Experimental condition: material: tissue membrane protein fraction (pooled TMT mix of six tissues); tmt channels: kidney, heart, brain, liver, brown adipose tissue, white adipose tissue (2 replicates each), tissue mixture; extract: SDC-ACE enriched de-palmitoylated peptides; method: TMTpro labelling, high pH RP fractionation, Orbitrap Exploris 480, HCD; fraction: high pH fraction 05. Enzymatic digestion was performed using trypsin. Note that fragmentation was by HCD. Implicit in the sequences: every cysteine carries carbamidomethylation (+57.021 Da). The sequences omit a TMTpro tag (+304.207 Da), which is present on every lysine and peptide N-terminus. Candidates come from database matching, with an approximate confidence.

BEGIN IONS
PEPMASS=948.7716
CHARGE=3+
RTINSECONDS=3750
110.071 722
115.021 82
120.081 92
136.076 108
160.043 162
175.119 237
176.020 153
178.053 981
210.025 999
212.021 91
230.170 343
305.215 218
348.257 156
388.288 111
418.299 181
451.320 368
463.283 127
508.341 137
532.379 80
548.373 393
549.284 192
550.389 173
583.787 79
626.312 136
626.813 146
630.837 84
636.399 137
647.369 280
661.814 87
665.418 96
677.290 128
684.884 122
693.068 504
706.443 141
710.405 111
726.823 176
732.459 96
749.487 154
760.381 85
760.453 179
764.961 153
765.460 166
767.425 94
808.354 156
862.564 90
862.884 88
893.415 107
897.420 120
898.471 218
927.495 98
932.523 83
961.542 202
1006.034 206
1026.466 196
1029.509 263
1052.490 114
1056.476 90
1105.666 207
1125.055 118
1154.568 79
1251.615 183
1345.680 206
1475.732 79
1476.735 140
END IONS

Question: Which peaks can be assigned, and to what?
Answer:
110.071	immonium H
451.320	y1
1029.509	b6
898.471	b5
305.215	intact tag
418.299	b1
550.389	y2
710.405	b3
136.076	immonium Y
665.418	y3
767.425	b4
661.814	b9-H2O++
532.379	y2-H2O
583.787	b7++

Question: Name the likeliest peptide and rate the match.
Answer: IYEGMMHSSCQQEM[Oxidation]M[Oxidation]DVK
How sure: 0.98